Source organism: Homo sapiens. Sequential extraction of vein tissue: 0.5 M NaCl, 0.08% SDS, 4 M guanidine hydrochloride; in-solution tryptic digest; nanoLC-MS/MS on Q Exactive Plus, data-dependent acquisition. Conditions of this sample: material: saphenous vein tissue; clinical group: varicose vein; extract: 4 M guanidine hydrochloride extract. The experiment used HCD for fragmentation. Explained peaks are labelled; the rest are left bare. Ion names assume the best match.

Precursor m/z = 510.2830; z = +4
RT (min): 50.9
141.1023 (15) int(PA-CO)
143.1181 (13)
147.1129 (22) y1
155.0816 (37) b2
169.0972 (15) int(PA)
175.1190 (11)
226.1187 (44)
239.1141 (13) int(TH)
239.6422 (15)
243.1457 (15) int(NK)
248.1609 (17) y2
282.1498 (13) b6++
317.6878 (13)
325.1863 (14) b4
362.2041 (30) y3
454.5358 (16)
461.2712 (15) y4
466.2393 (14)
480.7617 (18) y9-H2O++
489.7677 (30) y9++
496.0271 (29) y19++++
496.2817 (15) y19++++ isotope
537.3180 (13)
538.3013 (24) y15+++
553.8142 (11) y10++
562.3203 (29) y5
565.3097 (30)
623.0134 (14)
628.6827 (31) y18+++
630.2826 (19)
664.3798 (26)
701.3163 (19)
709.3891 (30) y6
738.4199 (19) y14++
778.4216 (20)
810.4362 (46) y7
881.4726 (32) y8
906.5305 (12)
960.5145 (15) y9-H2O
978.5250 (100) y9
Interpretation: GPGLTHGVVNKPATFTVNTK 0.99
Elemental formula: C91H148N26O27
Theoretical neutral mass: 2037.1007 Da
Intensity explained: 70%
Cleavages seen: 15 of 19
Protein: Filamin-A (FLNA, P21333)
Taxon: Homo sapiens